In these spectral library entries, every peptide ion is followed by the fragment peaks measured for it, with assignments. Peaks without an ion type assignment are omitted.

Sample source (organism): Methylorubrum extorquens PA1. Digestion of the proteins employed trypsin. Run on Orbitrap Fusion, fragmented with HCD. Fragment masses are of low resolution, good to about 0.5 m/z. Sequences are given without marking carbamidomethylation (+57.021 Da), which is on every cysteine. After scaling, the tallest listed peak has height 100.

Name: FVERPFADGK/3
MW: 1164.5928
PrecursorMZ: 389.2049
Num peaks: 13
120.15 100 imm(F)
129.16 19 y1-H2O
147.21 10 y1
186.07 9 y2-H2O
204.20 33 y2
219.22 24 a2
229.20 10 b2-H2O
269.14 9 y5²⁺
372.24 3 y4-H2O
460.32 20 y8²⁺
510.08 16 y9²⁺
532.29 3 b4
634.43 5 y6
P(correct): 99%

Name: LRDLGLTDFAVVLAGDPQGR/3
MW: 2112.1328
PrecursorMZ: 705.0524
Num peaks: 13
457.21 69 y4
458.20 13 y4 isotope
552.11 14 b10²⁺
572.48 18 y5
629.33 46 y6
630.45 12 y6 isotope
700.46 100 y7
701.42 14 y7 isotope
813.57 15 y8
912.49 18 y9
922.47 12 y18²⁺
1031.60 11 b9
1102.61 13 b10
P(correct): 99%

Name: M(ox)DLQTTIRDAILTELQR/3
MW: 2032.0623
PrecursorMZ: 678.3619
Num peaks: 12
120.26 19 a1
263.03 45 b2
376.14 36 b3
545.72 33 b9²⁺ or y4
581.20 47 b10²⁺
646.48 59 y5
685.60 22 b12-H2O²⁺
759.58 33 y6
765.66 94 y13²⁺
829.61 99 y14²⁺
886.23 100 y15²⁺
943.79 34 y16²⁺ or y8
P(correct): 99%